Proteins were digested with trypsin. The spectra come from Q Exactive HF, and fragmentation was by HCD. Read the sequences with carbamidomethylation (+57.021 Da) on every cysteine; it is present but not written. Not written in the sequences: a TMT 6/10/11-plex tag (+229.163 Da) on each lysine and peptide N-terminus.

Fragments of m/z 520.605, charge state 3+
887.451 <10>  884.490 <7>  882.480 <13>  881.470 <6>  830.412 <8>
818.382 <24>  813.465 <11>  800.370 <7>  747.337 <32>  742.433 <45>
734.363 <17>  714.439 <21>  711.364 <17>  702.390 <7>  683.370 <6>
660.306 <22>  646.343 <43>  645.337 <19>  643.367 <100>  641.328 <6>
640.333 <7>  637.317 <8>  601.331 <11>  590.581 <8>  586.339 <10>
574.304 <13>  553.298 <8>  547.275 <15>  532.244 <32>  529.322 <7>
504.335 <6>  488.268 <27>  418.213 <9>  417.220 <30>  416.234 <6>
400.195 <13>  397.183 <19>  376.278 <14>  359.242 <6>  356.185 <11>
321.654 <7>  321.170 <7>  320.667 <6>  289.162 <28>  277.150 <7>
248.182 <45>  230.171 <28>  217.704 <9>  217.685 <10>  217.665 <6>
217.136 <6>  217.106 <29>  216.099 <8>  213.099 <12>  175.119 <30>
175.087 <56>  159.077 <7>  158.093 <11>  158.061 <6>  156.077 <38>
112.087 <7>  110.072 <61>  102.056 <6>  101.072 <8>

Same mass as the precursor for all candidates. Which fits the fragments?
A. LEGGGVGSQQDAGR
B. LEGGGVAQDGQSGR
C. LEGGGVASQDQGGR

LEGGGVASQDQGGR, labeled C. Matched b and y ion counts: 6 for A, 8 for B and 12 for C.

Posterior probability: 0.99
Interpreted peaks: b5 at 643.367, b6 at 742.433, y5 at 532.244, y7 at 747.337, y1 at 175.119, y4 at 417.220, tag ion at 230.171, y3 at 289.162, y8 at 818.382, y6 at 660.306, a6 at 714.439, y4-NH3 at 400.195, b8-H2O at 882.480, y1-NH3 at 158.093, b7 at 813.465, b4 at 586.339, imm(Q) at 101.072, y6-H2O²⁺ at 321.654, imm(R-NH3) at 112.087, b3 at 529.322, y8-H2O at 800.370, imm(E) at 102.056